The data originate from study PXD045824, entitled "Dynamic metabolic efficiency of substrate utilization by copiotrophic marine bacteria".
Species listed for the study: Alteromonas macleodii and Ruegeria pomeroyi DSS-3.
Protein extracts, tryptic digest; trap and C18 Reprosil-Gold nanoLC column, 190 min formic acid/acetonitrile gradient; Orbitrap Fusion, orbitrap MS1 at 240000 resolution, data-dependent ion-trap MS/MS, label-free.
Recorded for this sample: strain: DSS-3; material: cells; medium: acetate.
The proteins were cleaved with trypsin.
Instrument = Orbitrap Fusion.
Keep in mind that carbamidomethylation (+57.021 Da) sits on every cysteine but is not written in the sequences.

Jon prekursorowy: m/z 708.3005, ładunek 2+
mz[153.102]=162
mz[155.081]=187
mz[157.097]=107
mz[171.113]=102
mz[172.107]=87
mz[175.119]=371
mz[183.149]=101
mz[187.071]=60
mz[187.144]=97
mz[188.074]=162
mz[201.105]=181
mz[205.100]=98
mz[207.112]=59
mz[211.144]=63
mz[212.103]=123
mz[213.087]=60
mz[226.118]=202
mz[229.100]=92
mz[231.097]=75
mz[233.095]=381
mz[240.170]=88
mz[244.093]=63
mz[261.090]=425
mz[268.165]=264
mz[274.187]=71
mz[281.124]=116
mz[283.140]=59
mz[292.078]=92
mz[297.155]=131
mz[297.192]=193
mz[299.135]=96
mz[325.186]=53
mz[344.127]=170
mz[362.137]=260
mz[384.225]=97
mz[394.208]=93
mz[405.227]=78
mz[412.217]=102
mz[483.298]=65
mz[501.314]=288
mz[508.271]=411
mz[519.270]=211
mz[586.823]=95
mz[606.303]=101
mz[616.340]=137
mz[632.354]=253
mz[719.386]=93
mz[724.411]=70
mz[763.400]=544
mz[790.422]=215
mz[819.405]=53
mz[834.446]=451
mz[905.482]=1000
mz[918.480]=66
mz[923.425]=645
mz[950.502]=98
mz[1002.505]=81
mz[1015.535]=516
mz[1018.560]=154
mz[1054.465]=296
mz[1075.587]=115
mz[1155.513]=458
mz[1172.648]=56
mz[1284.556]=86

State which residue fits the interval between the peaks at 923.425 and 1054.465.
Peak-to-peak difference 131.040; matches methionine (M), residue mass 131.040.

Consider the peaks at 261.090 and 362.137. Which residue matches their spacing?
Observed 101.047, residue mass 101.048, matched to threonine (T).

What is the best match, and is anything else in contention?
METMCMLNMVR
Match confidence: 0.99

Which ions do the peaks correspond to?
175.119 y1
233.095 a2
261.090 b2
274.187 y2
344.127 b3-18
362.137 b3
405.227 y3
519.270 y4
632.354 y5
763.400 y6
923.425 y7
1054.465 y8
1155.513 y9
1284.556 y10
Probably mixed in: GLPMPQAITQAMR [z=2] - b2 171.113, b3 268.165, y5 606.303, y6 719.386, y7 790.422, y8 918.480, y9 1015.535